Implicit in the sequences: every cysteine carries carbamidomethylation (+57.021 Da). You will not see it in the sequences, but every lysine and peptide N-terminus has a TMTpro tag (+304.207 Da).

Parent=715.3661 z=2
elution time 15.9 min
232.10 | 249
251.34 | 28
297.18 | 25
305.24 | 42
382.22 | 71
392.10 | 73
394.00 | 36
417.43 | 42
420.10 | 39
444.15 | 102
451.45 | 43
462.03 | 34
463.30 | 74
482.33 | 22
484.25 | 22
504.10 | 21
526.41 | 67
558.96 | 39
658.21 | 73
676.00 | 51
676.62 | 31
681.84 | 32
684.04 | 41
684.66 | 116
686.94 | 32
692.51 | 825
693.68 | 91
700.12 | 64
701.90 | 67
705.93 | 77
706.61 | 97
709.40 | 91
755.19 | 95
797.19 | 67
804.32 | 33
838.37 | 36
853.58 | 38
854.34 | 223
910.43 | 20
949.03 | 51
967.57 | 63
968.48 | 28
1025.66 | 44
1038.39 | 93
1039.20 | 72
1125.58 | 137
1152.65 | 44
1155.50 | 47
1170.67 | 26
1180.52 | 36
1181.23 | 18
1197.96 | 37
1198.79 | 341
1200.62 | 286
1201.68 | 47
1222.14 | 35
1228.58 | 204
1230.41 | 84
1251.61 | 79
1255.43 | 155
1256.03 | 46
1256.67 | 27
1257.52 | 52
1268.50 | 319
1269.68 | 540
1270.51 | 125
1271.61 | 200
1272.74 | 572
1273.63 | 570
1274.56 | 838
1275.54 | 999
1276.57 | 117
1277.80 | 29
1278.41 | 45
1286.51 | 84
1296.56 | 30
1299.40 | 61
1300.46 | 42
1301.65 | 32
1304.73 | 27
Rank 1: SAT[Formyl]YVNTEGR
P(correct): 40%
Precursor neutral mass: 1428.718 Da
Peaks accounted for: 232.10 (y2) | 462.03 (y4) | 838.37 (y7) | 1038.39 (y9) | 392.10 (b1) | 463.30 (b2) | 755.19 (b4) | 854.34 (b5) | 1198.79 (b8) | 1255.43 (b9) | 444.15 (y4-H2O) | 658.21 (y6-NH3) | 1180.52 (b8-H2O) | 1181.23 (b8-NH3) | 706.61 (parent-H2O 2+) | 1039.20 (y9 M+1)

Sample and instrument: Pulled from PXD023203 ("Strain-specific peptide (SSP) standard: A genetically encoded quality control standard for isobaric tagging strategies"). Species sampled: Mus musculus. A TMTpro 16-plex reference sample built from liver proteomes of eight genetically divergent mouse strains serves as a standard to measure reporter-ion interference, using peptides carrying strain-specific missense variants. The same mixed standard was injected in triplicate with three acquisition methods (high-resolution MS2, SPS-MS3, real-time-search MS3), each with and without FAIMS ion mobility. Recorded for this sample: material: liver; mixed channels: liver from 8 mouse strains (129S1/SvImJ, A/J, C57BL/6J, CAST/EiJ, NOD/ShiLtJ, NZO/HlLtJ, PWK/PhJ, WSB/EiJ). The peptides result from digestion with trypsin. Mass spectrometer: Orbitrap Eclipse. Fragmentation method: CID. MS2 resolution: low (0.5 m/z tolerance).